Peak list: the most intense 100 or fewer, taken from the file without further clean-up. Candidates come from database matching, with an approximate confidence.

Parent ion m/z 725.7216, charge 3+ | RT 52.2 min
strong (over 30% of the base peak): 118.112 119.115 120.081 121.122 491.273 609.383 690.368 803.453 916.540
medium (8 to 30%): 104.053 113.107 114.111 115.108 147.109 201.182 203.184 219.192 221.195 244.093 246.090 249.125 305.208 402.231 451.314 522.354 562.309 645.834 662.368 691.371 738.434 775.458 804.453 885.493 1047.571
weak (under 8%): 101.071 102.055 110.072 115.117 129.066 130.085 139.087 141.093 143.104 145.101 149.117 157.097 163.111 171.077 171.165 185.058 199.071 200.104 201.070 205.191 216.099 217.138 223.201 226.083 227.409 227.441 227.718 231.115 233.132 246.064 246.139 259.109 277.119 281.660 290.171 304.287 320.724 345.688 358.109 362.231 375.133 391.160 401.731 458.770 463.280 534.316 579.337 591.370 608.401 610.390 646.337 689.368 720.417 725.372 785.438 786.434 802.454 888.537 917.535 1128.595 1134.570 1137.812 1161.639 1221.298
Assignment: (itraq8)-GEAQLLMNEFESAK(itraq8)
Estimated confidence: 0.99
Competing matches: none in contention
Modified residues: an iTRAQ 8-plex tag on the N-terminus and an iTRAQ 8-plex tag on K14 | Chemical formula: C81[13C]14H155N23[15N]2O30S | Monoisotopic mass: 2174.1503 Da | Precursor error: -3.4 ppm | Share of listed intensity explained: 71% | Bonds covered: 13 of 13 | Measured neutral mass: 2174.143 Da | Residues the ladder does not order: none
Peak annotations: 690.368 (b4) | 803.453 (b5) | 916.540 (b6) | 121.122 (reporter ion) | 118.112 (reporter ion) | 491.273 (b2) | 609.383 (y3) | 119.115 (reporter ion) | 115.108 (reporter ion) | 113.107 (reporter ion) | 451.314 (y1) | 114.111 (reporter ion) | 562.309 (b3) | 104.053 (Imm-M) | 522.354 (y2) | 244.093 (int NE) | 738.434 (y4) | 804.453 (b5+i) | 691.371 (b4+i) | 246.090 (int MN) | 775.458 (a5) | 305.208 (tag ion) | 885.493 (y5) | 1047.571 (b7) | 102.055 (Imm-E) | 362.231 (b1) | 277.119 (int EF) | 226.083 (int NE-H2O) | 375.133 (int MNE) | 720.417 (y4-H2O) | 200.104 (int AQ) | 888.537 (a6) | 463.280 (a2) | 786.434 (b5-NH3) | 391.160 (int NEF) | 610.390 (y3+i) | 1161.639 (b8) | 534.316 (a3) | 785.438 (b5-H2O) | 1128.595 (y7) | 101.071 (Imm-Q) | 591.370 (y3-H2O) | 115.117 (reporter ion)

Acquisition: The sample under study is from Capra hircus. Proteins were proteolysed with trypsin. Instrument for these spectra: Q Exactive HF.